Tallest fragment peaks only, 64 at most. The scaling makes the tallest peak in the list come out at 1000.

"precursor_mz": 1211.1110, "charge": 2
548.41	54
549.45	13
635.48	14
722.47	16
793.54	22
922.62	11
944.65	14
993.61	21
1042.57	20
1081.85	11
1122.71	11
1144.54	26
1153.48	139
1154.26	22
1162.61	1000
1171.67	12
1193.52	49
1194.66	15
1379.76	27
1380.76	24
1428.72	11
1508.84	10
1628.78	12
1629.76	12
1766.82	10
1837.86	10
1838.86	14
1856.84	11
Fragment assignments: 635.48 is y3 +SPK[TMTpro]; 722.47 is y4 +S; 793.54 is y5 +A; 922.62 is y6 +E; 993.61 is y7 +A; 1122.71 is y8 +E; 1193.52 is y9 +A; 1379.76 is y11 +GE; 1042.57 is b7; 1428.72 is b11; 1628.78 is b13 +AE; 944.65 is b7-H3PO4; 1162.61 is parent-H3PO4^2; 1194.66 is y9 iso1; 1380.76 is y11 iso1; 1629.76 is b13 iso1
Call: [TMTpro]-ASLGS[Phospho]LEGEAEAEASSPK[TMTpro]
Confidence: toss-up, 50%
Competing matches: [TMTpro]-AS[Phospho]LGSLEGEAEAEASSPK[TMTpro] (toss-up, 45%)
The fragments leave the site open.
Organism: Homo sapiens
Measured neutral mass: 2420.207 Da

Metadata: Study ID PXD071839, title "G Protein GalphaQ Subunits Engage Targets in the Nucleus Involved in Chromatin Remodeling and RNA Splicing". This sample is of Homo sapiens origin. Sample conditions: strain: HEK293A; material: cells; extract: streptavidin pulldown of biotinylated proteins; multiplexed conditions: Galphaq(Q209L)-TurboID, Galphaq(wild type)-TurboID, TurboID-CaaX control. The digestion used trypsin. Tandem mass spectra were obtained on Orbitrap Fusion by means of CID fragmentation. Expect fragment mass errors of up to 0.5 m/z.